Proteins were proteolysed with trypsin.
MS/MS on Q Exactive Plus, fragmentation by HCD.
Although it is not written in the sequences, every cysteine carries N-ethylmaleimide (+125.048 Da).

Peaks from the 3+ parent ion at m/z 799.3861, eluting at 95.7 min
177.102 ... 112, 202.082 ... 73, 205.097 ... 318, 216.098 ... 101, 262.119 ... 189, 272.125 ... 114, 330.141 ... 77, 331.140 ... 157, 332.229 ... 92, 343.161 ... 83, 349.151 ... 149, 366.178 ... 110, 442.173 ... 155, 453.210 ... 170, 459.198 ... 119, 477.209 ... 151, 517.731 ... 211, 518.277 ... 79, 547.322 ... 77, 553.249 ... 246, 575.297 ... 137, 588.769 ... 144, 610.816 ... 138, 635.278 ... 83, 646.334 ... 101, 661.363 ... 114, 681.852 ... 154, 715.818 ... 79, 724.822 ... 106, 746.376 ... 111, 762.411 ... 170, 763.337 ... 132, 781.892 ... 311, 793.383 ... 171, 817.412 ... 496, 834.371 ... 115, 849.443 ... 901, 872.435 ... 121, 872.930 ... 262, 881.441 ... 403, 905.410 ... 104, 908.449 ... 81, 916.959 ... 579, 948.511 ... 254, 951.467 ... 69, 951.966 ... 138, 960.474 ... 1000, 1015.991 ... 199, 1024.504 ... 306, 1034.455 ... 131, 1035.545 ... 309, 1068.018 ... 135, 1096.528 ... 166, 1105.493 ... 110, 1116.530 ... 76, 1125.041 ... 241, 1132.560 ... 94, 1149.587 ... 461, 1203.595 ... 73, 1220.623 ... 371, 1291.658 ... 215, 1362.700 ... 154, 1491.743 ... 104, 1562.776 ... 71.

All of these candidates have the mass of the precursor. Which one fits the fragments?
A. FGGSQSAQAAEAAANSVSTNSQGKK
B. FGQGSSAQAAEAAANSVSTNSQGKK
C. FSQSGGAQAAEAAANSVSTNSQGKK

A
Count the b and y ions that match: 38 for A, 34 for B and 30 for C.

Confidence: 99%
Fragment matches:
332.229  y(3)
547.322  y(5)
661.363  y(6)
762.411  y(7)
849.443  y(8)
948.511  y(9)
1035.545  y(10)
518.277  y(10)++
1149.587  y(11)
575.297  y(11)++
1220.623  y(12)
610.816  y(12)++
1291.658  y(13)
646.334  y(13)++
1362.700  y(14)
681.852  y(14)++
1491.743  y(15)
746.376  y(15)++
1562.776  y(16)
781.892  y(16)++
817.412  y(17)++
881.441  y(18)++
916.959  y(19)++
960.474  y(20)++
1024.504  y(21)++
1068.018  y(22)++
1096.528  y(23)++
1125.041  y(24)++
205.097  b(2)
262.119  b(3)
349.151  b(4)
477.209  b(5)
635.278  b(7)
763.337  b(8)
834.371  b(9)
905.410  b(10)
1034.455  b(11)
1105.493  b(12)
1132.560  y(11)-NH3
1203.595  y(12)-NH3
872.435  y(18)-H2O++
872.930  y(18)-NH3++
908.449  y(19)-NH3++
951.467  y(20)-H2O++
951.966  y(20)-NH3++
1015.991  y(21)-NH3++
331.140  b(4)-H2O
459.198  b(5)-H2O
177.102  a(2)
793.383  prec-H2O+++
202.082  internal-NS
216.098  internal-SQ
272.125  internal-AAE
330.141  internal-NSQ
343.161  internal-AAEA